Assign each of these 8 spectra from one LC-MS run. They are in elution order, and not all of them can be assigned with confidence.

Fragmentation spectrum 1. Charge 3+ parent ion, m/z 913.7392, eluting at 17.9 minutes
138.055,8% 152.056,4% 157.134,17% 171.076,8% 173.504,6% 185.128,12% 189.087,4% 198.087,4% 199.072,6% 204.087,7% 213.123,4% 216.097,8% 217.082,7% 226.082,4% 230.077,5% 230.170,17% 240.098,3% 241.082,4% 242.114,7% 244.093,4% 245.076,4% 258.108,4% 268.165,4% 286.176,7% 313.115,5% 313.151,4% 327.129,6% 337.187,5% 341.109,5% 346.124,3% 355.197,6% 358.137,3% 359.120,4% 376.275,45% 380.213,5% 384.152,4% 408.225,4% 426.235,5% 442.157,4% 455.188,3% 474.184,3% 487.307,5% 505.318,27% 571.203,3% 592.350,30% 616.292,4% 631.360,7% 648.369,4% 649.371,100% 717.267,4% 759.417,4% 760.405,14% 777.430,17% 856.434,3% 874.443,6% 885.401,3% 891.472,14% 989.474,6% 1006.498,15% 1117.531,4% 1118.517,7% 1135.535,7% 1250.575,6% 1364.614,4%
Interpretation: ALTSADGASEEQSQNDEDNQGSEK(tmt)
Match confidence: 99%
Runners-up: none
Formula: C104[13C]4H172N31[15N]O51; Organism: Homo sapiens
Peak identities:
m/z 157.134: a2
m/z 171.076: int(TS-H2O)
m/z 185.128: b2
m/z 189.087: int(TS)
m/z 198.087: int(QS-H2O)
m/z 199.072: int(SE-H2O)
m/z 216.097: int(QS)
m/z 217.082: int(SE)
m/z 230.077: int(ND)
m/z 230.170: tag ion
m/z 240.098: int(EQ-H2O)
m/z 244.093: int(ADG)
m/z 245.076: int(DE)
m/z 258.108: int(EQ)
m/z 268.165: b3-H2O
m/z 286.176: b3
m/z 341.109: int(NDE-H2O)
m/z 346.124: int(SEE)
m/z 355.197: b4-H2O
m/z 358.137: int(QND)
m/z 359.120: int(NDE)
m/z 376.275: y1
m/z 380.213: y5-H2O++
m/z 426.235: b5-H2O
m/z 474.184: int(SEEQ)
m/z 487.307: y2-H2O
m/z 505.318: y2
m/z 592.350: y3
m/z 616.292: b7
m/z 631.360: y4-H2O
m/z 649.371: y4
m/z 759.417: y5-H2O
m/z 760.405: y5-NH3
m/z 777.430: y5
m/z 874.443: y6-NH3
m/z 885.401: b10-H2O
m/z 891.472: y6
m/z 989.474: y7-NH3
m/z 1006.498: y7
m/z 1117.531: y8-H2O
m/z 1118.517: y8-NH3
m/z 1135.535: y8
m/z 1250.575: y9
m/z 1364.614: y10

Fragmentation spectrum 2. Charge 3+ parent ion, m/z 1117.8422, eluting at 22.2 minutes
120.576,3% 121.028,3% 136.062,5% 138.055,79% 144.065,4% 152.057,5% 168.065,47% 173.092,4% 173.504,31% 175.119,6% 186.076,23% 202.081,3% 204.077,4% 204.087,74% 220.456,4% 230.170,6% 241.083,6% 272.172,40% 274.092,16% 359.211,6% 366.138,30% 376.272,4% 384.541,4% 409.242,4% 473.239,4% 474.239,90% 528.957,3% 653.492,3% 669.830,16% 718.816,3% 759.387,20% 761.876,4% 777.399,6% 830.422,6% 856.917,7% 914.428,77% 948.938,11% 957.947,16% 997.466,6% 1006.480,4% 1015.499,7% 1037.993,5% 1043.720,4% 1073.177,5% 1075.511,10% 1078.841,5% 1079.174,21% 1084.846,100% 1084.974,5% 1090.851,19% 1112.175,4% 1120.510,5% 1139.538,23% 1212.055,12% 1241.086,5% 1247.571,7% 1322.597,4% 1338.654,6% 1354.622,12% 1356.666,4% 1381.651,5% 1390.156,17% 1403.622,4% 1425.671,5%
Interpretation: (tmt)-EDPQARPLEGSSSEDSPPEGQAPPSHS(ph)PR isolated at M+1
Match confidence: 80%
Runners-up: (tmt)-EDPQARPLEGSSSEDSPPEGQAPPS(ph)HSPR isolated at M+1, probability 5%
Organism: Homo sapiens
Peak identities (top candidate):
m/z 175.119: y1
m/z 230.170: tag ion
m/z 272.172: y2
m/z 359.211: b1
m/z 474.239: b2
m/z 669.830: y13-H3PO4++
m/z 718.816: y13++
m/z 759.387: y7-H3PO4
m/z 830.422: y8-H3PO4
m/z 856.917: b14++
m/z 914.428: b15++
m/z 948.938: b16-H2O++
m/z 957.947: b16++
m/z 997.466: b17-H2O++
m/z 1006.480: b17++
m/z 1015.499: y10-H3PO4
m/z 1084.846: precursor-H3PO4+++
m/z 1212.055: b21++
m/z 1247.571: b22++
m/z 1338.654: y13-H3PO4
m/z 1390.156: y27-H3PO4++
m/z 1425.671: y14-H3PO4

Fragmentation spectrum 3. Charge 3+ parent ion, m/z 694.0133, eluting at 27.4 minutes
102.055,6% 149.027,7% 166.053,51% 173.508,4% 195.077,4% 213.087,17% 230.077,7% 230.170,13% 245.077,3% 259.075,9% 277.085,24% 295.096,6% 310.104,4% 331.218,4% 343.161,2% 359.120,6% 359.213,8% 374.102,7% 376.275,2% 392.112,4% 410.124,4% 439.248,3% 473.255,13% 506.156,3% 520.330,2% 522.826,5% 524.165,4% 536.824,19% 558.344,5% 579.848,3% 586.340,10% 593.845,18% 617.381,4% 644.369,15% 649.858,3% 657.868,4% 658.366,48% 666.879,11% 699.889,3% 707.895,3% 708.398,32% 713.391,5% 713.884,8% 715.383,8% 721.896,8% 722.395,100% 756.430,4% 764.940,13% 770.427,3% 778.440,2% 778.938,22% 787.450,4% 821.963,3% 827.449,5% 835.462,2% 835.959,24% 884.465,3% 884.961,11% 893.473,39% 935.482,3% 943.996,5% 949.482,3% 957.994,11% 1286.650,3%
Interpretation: (tmt)-ENIEK(tmt)NEQINDEM(ox)
Match confidence: 99%
Runners-up: none
Formula: C80[13C]8H144N20[15N]2O33S; Organism: Homo sapiens
Peak identities:
m/z 102.055: E immonium
m/z 166.053: y1
m/z 230.077: int(ND)
m/z 230.170: tag ion
m/z 245.077: int(DE)
m/z 277.085: y2-H2O
m/z 295.096: y2
m/z 331.218: a1
m/z 343.161: int(IND)
m/z 359.120: int(NDE)
m/z 359.213: b1
m/z 392.112: y3-H2O
m/z 410.124: y3
m/z 473.255: b2
m/z 506.156: y4-H2O
m/z 524.165: y4
m/z 536.824: b5++
m/z 558.344: a3
m/z 586.340: b3
m/z 593.845: b6++
m/z 649.858: b7-NH3++
m/z 658.366: b7++
m/z 713.391: b8-H2O++
m/z 713.884: b8-NH3++
m/z 715.383: b4
m/z 722.395: b8++
m/z 770.427: b9-NH3++
m/z 778.938: b9++
m/z 827.449: b10-NH3++
m/z 835.959: b10++
m/z 884.465: b11-H2O++
m/z 884.961: b11-NH3++
m/z 893.473: b11++
m/z 949.482: b12-NH3++
m/z 957.994: b12++

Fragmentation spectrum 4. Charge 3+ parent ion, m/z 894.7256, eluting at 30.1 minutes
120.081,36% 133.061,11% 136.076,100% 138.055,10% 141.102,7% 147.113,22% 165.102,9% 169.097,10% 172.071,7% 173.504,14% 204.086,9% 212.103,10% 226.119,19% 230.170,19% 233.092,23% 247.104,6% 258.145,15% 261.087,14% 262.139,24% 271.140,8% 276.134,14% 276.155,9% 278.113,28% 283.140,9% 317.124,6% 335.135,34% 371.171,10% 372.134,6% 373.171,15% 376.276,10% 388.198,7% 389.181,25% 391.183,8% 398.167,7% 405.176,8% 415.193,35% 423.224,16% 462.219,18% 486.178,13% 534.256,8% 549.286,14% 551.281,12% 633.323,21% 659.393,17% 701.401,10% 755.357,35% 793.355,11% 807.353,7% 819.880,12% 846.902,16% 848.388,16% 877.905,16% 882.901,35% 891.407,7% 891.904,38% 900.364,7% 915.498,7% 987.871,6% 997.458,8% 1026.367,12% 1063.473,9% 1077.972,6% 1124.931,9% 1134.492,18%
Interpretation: (tmt)-GFDEDK(tmt)DEDEGSPGGC(cam)NPAGGN
Match confidence: 99%
Runners-up: none
Formula: C103[13C]8H166N28[15N]2O45S; Organism: Homo sapiens
Peak identities:
m/z 120.081: F immonium
m/z 133.061: y1
m/z 172.071: y2-H2O
m/z 212.103: int(PGG)
m/z 226.119: int(PAG)
m/z 230.170: tag ion
m/z 247.104: y3
m/z 283.140: int(NPA)
m/z 372.134: int(C(cam)NP)
m/z 398.167: y5-NH3
m/z 415.193: y5
m/z 486.178: int(PGGC(cam)N)
m/z 549.286: b3
m/z 633.323: b7++
m/z 755.357: b9++
m/z 793.355: b5
m/z 819.880: b10++
m/z 848.388: b11++
m/z 882.901: b12-H2O++
m/z 891.904: b12++
m/z 900.364: y10
m/z 997.458: b15++
m/z 1134.492: b17++

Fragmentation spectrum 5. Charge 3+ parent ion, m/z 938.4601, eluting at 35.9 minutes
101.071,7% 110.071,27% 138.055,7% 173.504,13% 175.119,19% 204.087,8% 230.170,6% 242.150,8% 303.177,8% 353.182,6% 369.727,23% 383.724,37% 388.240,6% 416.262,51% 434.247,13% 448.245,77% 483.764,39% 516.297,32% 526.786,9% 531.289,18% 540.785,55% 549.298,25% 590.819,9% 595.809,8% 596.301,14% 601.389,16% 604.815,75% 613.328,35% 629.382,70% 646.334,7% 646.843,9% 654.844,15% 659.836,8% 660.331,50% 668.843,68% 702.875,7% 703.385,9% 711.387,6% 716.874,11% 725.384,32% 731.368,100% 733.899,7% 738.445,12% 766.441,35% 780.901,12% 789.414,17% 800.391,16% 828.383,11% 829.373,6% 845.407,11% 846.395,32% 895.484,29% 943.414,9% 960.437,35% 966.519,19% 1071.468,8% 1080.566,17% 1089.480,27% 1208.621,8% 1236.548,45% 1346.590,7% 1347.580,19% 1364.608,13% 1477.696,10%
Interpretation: (tmt)-GTQLHEANQQLQFENN(deam)AEDLQR
Match confidence: 85%
Runners-up: (tmt)-GTQLHEANQQLQFEN(deam)NAEDLQR, probability 10%
Formula: C115[13C]4H186N35[15N]O43; Organism: Homo sapiens
Peak identities (top candidate):
m/z 101.071: Q immonium
m/z 110.071: H immonium
m/z 175.119: y1
m/z 230.170: tag ion
m/z 242.150: int(QL)
m/z 303.177: y2
m/z 383.724: b5++
m/z 388.240: b2
m/z 416.262: y3
m/z 448.245: b6++
m/z 483.764: b7++
m/z 516.297: b3
m/z 531.289: y4
m/z 540.785: b8++
m/z 595.809: b9-H2O++
m/z 596.301: b9-NH3++
m/z 601.389: a4
m/z 604.815: b9++
m/z 629.382: b4
m/z 659.836: b10-H2O++
m/z 660.331: y5
m/z 668.843: b10++
m/z 716.874: b11-NH3++
m/z 725.384: b11++
m/z 731.368: y6
m/z 738.445: a5
m/z 766.441: b5
m/z 780.901: b12-NH3++
m/z 789.414: b12++
m/z 828.383: y7-H2O
m/z 829.373: y7-NH3
m/z 846.395: y7
m/z 895.484: b6
m/z 943.414: y8-NH3
m/z 960.437: y8
m/z 966.519: b7
m/z 1071.468: y9-H2O
m/z 1080.566: b8
m/z 1089.480: y9
m/z 1208.621: b9
m/z 1236.548: y10
m/z 1346.590: y11-H2O
m/z 1347.580: y11-NH3
m/z 1364.608: y11
m/z 1477.696: y12

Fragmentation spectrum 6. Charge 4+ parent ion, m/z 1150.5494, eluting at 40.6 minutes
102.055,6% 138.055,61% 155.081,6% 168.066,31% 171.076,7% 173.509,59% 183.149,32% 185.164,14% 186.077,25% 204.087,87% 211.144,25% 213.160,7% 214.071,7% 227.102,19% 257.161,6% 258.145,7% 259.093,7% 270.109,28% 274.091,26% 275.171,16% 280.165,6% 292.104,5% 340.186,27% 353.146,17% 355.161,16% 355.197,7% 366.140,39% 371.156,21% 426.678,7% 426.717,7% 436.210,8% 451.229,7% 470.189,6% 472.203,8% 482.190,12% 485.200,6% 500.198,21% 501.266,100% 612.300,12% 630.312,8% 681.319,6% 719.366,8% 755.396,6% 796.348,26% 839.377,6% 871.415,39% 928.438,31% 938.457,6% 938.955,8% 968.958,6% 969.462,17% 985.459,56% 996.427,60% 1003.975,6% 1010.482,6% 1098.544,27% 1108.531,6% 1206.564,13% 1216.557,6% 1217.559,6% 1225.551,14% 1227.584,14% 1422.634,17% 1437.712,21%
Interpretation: (tmt)-AC(cam)QFNRTQLGNC(cam)SGIGDSTHYGYSTGQPC(cam)VFIK(tmt)M(ox)NR
Match confidence: 20%
Runners-up: (tmt)-YEEYGGGEELPEYPPQ(deam)GFYPAPERPYVPPPPPPPDGLDR, probability 15%
Peak identities (top candidate):
m/z 968.958: b15++
m/z 1217.559: b20++

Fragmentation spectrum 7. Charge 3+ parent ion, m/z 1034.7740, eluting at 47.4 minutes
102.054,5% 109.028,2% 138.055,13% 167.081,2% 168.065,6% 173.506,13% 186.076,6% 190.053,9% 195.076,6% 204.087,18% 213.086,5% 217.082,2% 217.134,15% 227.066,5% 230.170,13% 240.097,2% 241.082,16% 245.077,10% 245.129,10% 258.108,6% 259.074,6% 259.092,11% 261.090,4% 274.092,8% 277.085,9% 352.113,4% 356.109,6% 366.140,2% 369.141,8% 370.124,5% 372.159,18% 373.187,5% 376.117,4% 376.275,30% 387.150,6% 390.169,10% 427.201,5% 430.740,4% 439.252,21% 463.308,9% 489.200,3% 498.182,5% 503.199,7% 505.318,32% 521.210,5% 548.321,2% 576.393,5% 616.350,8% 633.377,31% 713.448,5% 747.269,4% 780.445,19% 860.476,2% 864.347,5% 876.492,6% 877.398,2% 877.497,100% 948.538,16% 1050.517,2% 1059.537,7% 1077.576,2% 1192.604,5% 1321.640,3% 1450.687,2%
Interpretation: EM(ox)LMEDVGSEEEQEEEDEAPFQEK(tmt)
Match confidence: 99%
Runners-up: none
Formula: C125[13C]4H197N28[15N]O55S2; Organism: Homo sapiens
Peak identities:
m/z 102.054: a1
m/z 213.086: b2-CH4SO
m/z 217.082: int(SE)
m/z 217.134: int(PF-CO)
m/z 227.066: int(ED-H2O)
m/z 230.170: tag ion
m/z 240.097: int(EQ-H2O)
m/z 241.082: int(EE-H2O)
m/z 245.077: int(ED)
m/z 245.129: int(PF)
m/z 258.108: int(EQ)
m/z 259.074: b2-H2O
m/z 259.092: int(EE)
m/z 261.090: int(ME)
m/z 277.085: b2
m/z 369.141: int(EEQ-H2O)
m/z 372.159: b3-H2O
m/z 373.187: int(PFQ)
m/z 376.117: int(MED)
m/z 376.275: y1
m/z 387.150: int(EEQ)
m/z 390.169: b3
m/z 430.740: y5-NH3++
m/z 439.252: y5++
m/z 489.200: int(LMED)
m/z 503.199: b4-H2O
m/z 505.318: y2
m/z 521.210: b4
m/z 616.350: y3-NH3
m/z 633.377: y3
m/z 747.269: b6-H2O
m/z 780.445: y4
m/z 860.476: y5-NH3
m/z 864.347: b7
m/z 877.497: y5
m/z 948.538: y6
m/z 1077.576: y7
m/z 1192.604: y8
m/z 1321.640: y9
m/z 1450.687: y10

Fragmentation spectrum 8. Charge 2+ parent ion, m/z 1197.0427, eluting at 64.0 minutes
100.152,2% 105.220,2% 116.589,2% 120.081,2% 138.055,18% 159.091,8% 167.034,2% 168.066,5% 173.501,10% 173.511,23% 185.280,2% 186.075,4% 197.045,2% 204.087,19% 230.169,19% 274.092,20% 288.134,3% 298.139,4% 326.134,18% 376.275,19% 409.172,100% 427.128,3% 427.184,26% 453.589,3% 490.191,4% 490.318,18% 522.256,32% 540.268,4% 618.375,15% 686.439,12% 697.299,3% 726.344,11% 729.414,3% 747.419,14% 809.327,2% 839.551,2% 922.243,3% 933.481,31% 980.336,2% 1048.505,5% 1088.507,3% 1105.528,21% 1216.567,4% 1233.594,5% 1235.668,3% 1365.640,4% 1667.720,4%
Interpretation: (tmt)-TLWTS(ph)DM(ox)QGDGEEQNK(tmt)
Match confidence: 40%
Runners-up: (tmt)-T(ph)LW(ox)TSDMQGDGEEQNK(tmt), probability 35%; (tmt)-TLWT(ph)SDM(ox)QGDGEEQNK(tmt), probability 15%
Organism: Homo sapiens
Peak identities (top candidate):
m/z 159.091: W immonium
m/z 230.169: tag ion
m/z 376.275: y1
m/z 490.318: y2
m/z 618.375: y3
m/z 729.414: y4-H2O
m/z 747.419: y4
m/z 933.481: y6
m/z 1048.505: y7
m/z 1088.507: y8-NH3
m/z 1105.528: y8
m/z 1216.567: y9-NH3
m/z 1233.594: y9

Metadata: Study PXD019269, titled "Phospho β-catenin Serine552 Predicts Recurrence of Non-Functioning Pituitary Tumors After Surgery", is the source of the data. This sample is of Homo sapiens origin. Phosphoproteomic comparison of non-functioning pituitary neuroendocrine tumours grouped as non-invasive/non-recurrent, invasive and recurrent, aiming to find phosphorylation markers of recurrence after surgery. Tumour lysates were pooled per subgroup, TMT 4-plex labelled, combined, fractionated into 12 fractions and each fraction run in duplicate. Experimental condition: material: pituitary tumour tissue; clinical group: non-functioning pituitary tumour; extract: TiO2 phosphopeptide enrichment; tmt channels: non-invasive/non-recurrent (126), invasive (127, 129), recurrent (130); fraction: bRPLC fraction 8. The protein sample was treated with trypsin for digestion. Instrument: LTQ Orbitrap; fragmentation: HCD.